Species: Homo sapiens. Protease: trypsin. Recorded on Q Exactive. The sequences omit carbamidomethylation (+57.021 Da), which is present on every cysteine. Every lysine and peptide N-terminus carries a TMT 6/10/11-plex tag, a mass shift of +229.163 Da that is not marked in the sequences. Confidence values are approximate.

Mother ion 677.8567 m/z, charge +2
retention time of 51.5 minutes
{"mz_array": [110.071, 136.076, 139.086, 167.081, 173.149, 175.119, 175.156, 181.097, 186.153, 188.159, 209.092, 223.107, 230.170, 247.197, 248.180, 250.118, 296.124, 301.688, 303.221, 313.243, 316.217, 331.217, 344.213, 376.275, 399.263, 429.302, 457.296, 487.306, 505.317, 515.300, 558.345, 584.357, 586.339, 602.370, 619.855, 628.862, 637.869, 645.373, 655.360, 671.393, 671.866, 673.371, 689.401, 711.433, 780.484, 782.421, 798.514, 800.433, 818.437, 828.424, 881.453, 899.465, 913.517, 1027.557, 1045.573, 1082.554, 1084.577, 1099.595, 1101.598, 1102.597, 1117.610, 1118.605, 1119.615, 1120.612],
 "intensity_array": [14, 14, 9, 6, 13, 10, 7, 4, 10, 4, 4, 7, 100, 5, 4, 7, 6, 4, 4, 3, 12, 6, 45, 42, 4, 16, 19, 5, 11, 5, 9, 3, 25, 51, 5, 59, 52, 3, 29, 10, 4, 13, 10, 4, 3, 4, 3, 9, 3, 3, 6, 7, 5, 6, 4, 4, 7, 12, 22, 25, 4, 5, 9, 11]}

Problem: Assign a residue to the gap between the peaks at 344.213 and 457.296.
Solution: The residue matching the gap of 113.083 is leucine or isoleucine (L/I), residue mass 113.084.

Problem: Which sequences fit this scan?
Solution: NLES(ph)PEK
Match confidence: 99%
Alternatives: n/a

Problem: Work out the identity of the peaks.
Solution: 230.170 cleaved tag, 316.217 a1, 344.213 b1, 376.275 y1, 429.302 a2, 457.296 b2, 487.306 y2-18, 505.317 y2, 558.345 a3, 584.357 y3-18, 586.339 b3, 602.370 y3, 628.862 parent-98^2, 655.360 b4-98, 671.393 y4-98, 800.433 y5-98, 881.453 b6-98, 913.517 y6-98

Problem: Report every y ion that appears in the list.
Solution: y1, y2 and y3.

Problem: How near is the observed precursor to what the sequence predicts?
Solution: The deviation from the calculated m/z of 677.8546 is +3.1 ppm.